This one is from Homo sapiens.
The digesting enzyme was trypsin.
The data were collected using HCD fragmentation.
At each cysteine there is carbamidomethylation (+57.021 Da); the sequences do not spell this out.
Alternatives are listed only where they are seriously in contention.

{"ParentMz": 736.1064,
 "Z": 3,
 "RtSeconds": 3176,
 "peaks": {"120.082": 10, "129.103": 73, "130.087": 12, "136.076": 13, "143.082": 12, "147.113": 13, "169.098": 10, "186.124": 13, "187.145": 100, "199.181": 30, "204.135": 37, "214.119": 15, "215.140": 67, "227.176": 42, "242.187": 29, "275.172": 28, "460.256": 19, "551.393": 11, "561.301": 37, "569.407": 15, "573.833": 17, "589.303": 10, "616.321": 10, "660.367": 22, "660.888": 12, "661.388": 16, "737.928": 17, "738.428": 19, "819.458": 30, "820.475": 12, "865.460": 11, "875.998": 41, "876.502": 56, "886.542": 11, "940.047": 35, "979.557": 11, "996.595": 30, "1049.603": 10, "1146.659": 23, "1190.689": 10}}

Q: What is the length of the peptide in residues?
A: 20 residues in total.

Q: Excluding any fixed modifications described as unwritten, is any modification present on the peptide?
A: Modifications to report: none.

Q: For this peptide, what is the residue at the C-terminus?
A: Lysine (K)

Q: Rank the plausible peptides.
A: TLLKLYGIRFDILVTGQAGK, 0.99

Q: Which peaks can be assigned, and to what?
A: y1 147.113, y2 204.135, y3 275.172, y5 460.256, y6 561.301, y7 660.367, y9 886.542, y14^2 737.928, y15^2 819.458, y16^2 875.998, y17^2 940.047, y18^2 996.595, b2 215.140, b5 569.407, b11^2 660.888, y1-H2O 129.103, y1-NH3 130.087, y2-H2O 186.124, b5-H2O 551.393, a2 187.145, internal-LL-CO 199.181, internal-LL 227.176, internal-LK 242.187, F immonium 120.082, Y immonium 136.076, b11^2 13C 661.388, y14^2 13C 738.428, y16^2 13C 876.502

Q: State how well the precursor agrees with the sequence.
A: The calculated m/z is 736.1035, so the error is +4.0 ppm.

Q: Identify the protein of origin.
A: P2X purinoceptor 6 (P2RX6, O15547), residues 312 to 331.

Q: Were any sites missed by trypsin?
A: 2 (after K4 and R9).